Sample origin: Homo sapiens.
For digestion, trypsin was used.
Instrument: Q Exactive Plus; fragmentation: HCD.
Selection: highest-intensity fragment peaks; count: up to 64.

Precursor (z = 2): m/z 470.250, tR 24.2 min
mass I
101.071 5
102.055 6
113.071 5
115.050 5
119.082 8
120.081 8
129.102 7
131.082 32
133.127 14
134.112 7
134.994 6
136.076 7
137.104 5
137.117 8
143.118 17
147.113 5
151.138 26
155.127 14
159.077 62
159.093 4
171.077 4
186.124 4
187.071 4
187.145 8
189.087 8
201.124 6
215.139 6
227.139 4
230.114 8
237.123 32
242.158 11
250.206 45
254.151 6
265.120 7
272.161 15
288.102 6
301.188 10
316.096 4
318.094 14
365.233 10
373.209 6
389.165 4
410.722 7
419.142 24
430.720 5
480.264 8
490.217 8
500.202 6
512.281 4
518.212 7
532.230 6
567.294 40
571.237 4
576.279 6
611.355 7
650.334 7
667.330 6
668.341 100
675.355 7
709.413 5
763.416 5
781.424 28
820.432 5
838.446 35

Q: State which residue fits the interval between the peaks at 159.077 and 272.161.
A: Gap: 113.084 | Match: leucine or isoleucine (L/I) | Residue mass: 113.084

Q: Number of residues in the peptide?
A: Its length is 9 residues.

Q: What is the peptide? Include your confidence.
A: TGLTSDDVK[Label:2H(4)] [0.99]

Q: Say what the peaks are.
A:
mz,ion
131.08,a2
133.13,y1-18
134.11,y1-17
151.14,y1
159.08,b2
171.08,internal TS-18
187.15,internal LT-28
189.09,internal TS
215.14,internal LT
250.21,y2
254.15,b3-18
272.16,b3
318.09,internal SDD
365.23,y3
373.21,b4
410.72,y8-18^2+
419.14,internal TSDD
480.26,y4
567.29,y5
650.33,y6-18
668.34,y6
763.42,y7-18
781.42,y7
820.43,y8-18
838.45,y8

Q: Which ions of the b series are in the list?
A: b2, b3 and b4.

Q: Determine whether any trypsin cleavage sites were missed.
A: None present.

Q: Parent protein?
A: Probable E3 ubiquitin-protein ligase HERC1 (HERC1, Q15751), residues 2442 to 2450.